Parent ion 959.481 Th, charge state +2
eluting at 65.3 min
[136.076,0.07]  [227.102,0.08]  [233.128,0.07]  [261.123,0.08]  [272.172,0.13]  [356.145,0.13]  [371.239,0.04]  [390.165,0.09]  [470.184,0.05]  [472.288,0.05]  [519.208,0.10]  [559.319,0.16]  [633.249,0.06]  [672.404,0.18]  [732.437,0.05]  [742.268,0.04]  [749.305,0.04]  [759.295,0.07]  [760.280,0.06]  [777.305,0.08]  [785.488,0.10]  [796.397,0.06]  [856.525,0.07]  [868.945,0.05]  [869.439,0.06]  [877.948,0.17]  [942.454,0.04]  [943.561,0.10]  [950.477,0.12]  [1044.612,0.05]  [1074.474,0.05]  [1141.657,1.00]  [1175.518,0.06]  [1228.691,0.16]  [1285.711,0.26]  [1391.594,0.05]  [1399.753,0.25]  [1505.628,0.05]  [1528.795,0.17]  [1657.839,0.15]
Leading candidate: YPEENGSPTSAILSTVPR [confident, 99%]
Mods: none
Formula: C83H132N22O30
Monoisotopic mass: 1916.9480 Da
Explained intensity: 91%
Backbone bonds with an ion: 16 of 17
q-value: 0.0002
From protein: Subtilase family protein (PBR_1378, D8DSX6)
Organism: Segatella baroniae
Order not shown by the fragments: P17-R18
Labelled peaks:
1141.657  y11
1285.711  y13
1399.753  y14
672.404  y6
877.948  y17++
1528.795  y15
559.319  y5
1228.691  y12
1657.839  y16
272.172  y2
356.145  int. PEE
950.477  p-H2O++
519.208  b4
785.488  y7
943.561  y9
390.165  b3
227.102  int. PE
777.305  b7
261.123  b2
856.525  y8
759.295  b7-H2O
233.128  a2
136.076  Imm-Y
869.439  y17-NH3++
633.249  b5
760.280  b7-NH3
1044.612  y10
868.945  y17-H2O++
472.288  y4
371.239  y3
749.305  a7

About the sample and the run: Sampled organism(s): Segatella baroniae B14. Cleavage enzyme: trypsin. Data were collected with HCD fragmentation on Q Exactive HF.